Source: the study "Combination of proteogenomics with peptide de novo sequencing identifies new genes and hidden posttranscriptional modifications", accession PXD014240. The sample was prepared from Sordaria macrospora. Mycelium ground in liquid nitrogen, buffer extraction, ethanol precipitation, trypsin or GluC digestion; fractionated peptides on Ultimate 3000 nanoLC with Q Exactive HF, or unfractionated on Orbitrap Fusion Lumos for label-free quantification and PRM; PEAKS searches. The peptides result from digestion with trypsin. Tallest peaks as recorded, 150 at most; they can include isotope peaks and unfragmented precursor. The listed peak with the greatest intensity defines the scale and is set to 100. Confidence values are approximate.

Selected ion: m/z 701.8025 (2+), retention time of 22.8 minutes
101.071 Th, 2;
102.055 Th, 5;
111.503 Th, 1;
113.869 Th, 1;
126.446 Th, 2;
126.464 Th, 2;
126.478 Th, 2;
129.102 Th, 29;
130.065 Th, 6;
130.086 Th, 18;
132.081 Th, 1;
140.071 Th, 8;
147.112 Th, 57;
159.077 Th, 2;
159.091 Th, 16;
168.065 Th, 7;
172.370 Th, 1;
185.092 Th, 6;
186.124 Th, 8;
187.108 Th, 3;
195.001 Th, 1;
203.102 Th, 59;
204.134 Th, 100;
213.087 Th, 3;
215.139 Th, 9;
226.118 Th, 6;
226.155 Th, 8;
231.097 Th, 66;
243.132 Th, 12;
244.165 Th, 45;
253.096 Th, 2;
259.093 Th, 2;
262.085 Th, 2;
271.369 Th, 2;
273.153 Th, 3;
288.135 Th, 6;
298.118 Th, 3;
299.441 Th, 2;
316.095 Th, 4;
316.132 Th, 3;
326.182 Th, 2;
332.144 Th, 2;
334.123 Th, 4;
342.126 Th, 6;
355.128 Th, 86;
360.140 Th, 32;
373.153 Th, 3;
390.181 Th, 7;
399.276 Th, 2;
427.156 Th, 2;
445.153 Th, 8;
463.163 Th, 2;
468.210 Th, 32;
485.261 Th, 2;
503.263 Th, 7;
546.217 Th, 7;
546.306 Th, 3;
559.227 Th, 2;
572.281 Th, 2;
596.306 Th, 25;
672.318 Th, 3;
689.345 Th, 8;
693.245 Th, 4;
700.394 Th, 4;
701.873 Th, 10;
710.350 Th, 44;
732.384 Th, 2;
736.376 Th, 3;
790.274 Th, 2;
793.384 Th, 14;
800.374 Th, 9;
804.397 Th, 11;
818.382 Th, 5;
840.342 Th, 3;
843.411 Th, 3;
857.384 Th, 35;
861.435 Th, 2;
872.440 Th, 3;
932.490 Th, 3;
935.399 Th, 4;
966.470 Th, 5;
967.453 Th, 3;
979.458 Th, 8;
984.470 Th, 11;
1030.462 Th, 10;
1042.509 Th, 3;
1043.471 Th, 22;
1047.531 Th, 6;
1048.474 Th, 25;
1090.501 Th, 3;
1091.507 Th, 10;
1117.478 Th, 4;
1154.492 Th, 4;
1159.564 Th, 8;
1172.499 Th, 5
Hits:
* TEEWM[+15.9949]NKLC[+47.9847]GK (90%)
Elemental formula: C57H91N15O22S2 | Precursor error: -0.0 ppm | Backbone bonds with an ion: 9 of 10 | Protein match: Proteinase inhibitor I78 (SMACR_03762, A0A8S8ZMD2) | Residues: 18-28 | Stretches of unproven order: T1-E2
Peak labels: 204.134 (y2) | 355.128 (y3) | 231.097 (b2) | 203.102 (a2) | 147.112 (y1) | 710.350 (y6) | 857.384 (y7) | 360.140 (b3) | 468.210 (y4) | 129.102 (y1-18) | 1048.474 (b8) | 596.306 (y5) | 1043.471 (y8) | 130.086 (y1-17) | 159.091 (imm(W)) | 793.384 (y7-64) | 984.470 (b8-64) | 1030.462 (b8-18) | 445.153 (int(EWM[+15.9949]-18)) | 186.124 (y2-18) | 979.458 (y8-64) | 546.217 (b4) | 390.181 (int(M[+15.9949]NK)) | 503.263 (int(M[+15.9949]NKL)) | 342.126 (b3-18) | 102.055 (imm(E)) | 1172.499 (y9) | 1154.492 (y9-18) | 334.123 (int(WM[+15.9949])) | 935.399 (b7) | 187.108 (y2-17) | 213.087 (b2-18) | 790.274 (b6-17) | 332.144 (a3) | 262.085 (int(M[+15.9949]N)) | 463.163 (int(EWM[+15.9949])) | 259.093 (int(EE))